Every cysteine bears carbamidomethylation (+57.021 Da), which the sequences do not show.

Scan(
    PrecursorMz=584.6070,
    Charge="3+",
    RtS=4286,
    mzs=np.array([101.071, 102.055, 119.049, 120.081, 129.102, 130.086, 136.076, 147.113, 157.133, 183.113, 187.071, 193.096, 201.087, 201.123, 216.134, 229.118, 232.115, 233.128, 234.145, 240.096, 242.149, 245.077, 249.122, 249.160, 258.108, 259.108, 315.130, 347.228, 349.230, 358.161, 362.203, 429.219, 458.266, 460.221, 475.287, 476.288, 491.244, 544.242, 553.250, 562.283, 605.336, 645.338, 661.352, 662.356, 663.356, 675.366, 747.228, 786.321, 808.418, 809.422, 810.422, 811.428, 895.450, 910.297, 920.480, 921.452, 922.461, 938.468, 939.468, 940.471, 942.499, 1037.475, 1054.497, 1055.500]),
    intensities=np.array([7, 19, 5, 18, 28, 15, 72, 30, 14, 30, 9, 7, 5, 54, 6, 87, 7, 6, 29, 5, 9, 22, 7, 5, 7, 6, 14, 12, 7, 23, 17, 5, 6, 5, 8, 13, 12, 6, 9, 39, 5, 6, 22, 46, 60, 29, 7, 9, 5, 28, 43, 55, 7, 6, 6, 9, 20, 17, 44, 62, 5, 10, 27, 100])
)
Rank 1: AGLEQGS(fo)DAGYLAESQK (0.75); (fo)-AGLEQGSDAGYLAESQK (0.05)
Same sequence; the site is what is uncertain.
Observed mass: 1750.799 Da
Fragment ions under the best match:
101.07 → a2
102.06 → immonium E
129.10 → y1-H2O
130.09 → y1-NH3
136.08 → immonium Y
147.11 → y1
242.15 → b3
362.20 → y3
491.24 → y4
562.28 → y5
675.37 → y6
786.32 → b8
895.45 → y8

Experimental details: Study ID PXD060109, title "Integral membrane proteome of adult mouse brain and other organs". Sample origin: Mus musculus. Sample conditions: genotype: wild type; material: heart; extract: integral membrane fraction (carbonate-extracted); time: adult. The digestion used trypsin.